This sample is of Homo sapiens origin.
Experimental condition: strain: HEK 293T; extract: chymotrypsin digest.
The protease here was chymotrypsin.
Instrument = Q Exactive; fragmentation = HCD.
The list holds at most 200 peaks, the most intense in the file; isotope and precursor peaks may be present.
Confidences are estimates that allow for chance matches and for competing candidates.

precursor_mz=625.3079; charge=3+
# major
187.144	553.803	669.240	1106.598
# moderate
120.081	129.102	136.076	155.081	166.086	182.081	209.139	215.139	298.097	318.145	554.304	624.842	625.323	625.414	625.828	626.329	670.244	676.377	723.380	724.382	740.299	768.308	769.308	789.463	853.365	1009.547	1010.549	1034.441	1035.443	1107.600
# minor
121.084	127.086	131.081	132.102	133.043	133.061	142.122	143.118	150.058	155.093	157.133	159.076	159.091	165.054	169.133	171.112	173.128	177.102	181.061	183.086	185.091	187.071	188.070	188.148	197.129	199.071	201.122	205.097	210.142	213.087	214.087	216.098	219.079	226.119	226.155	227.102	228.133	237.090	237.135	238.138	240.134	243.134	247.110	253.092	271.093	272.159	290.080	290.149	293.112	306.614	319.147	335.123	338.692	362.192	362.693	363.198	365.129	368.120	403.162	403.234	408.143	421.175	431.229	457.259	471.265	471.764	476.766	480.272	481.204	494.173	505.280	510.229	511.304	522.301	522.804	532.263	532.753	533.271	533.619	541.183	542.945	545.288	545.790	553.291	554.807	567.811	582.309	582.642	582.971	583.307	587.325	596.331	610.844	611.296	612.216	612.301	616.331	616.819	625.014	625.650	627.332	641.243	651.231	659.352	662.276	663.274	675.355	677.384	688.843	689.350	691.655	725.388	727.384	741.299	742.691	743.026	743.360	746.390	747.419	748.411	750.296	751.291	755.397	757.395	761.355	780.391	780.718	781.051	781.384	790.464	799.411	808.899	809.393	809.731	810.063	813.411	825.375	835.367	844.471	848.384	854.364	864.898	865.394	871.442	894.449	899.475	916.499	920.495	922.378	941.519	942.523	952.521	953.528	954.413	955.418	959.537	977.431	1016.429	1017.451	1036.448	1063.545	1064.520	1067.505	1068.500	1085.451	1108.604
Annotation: 166.086: y1; 676.377: y5; 338.692: y5++; 789.463: y6; 952.521: y7; 476.766: y7++; 1009.547: y8; 505.280: y8++; 1106.598: y9; 553.803: y9++; 298.097: b2; 541.183: b4; 271.093: b4++; 612.216: b5; 306.614: b5++; 669.240: b6; 335.123: b6++; 768.308: b7; 922.378: b9; 1085.451: b10; 659.352: y5-NH3; 545.288: y9-NH3++; 780.391: y14-NH3++; 408.143: b3-H2O; 651.231: b6-H2O; 750.296: b7-H2O; 641.243: a6; 127.086: internal PG-CO; 155.081: internal PG; 159.076: internal DA-CO; 169.133: internal VP-CO; 187.071: internal DA; 197.129: internal VP; 228.133: internal AGV; 318.145: internal PGY; 431.229: internal PGYL; 120.081: immonium F; 133.043: immonium C(cam); 136.076: immonium Y; 121.084: immonium F M+1; 319.147: internal PGY M+1; 545.790: y9-NH3++ M+1; 554.304: y9++ M+1; 554.807: y9++ M+2; 670.244: b6 M+1; 677.384: y5 M+1; 769.308: b7 M+1; 790.464: y6 M+1; 953.528: y7 M+1; 1010.549: y8 M+1; 1107.600: y9 M+1; 1108.604: y9 M+2
Putative peptide: HC[Carbamidomethyl]QDAGVPGYLPREKF (near certain)
Elemental formula: C83H124N24O24S
Monoisotopic mass: 1872.8941 Da
Mass error: +4.1 ppm
Explained intensity: 41%
Bond coverage: 10 of 15
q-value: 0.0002
Protein: Nitric oxide-associated protein 1 (NOA1, Q8NC60)
Measured neutral mass: 1872.902 Da
Order taken from the database: H1-C2, Q3-D4, P12-K15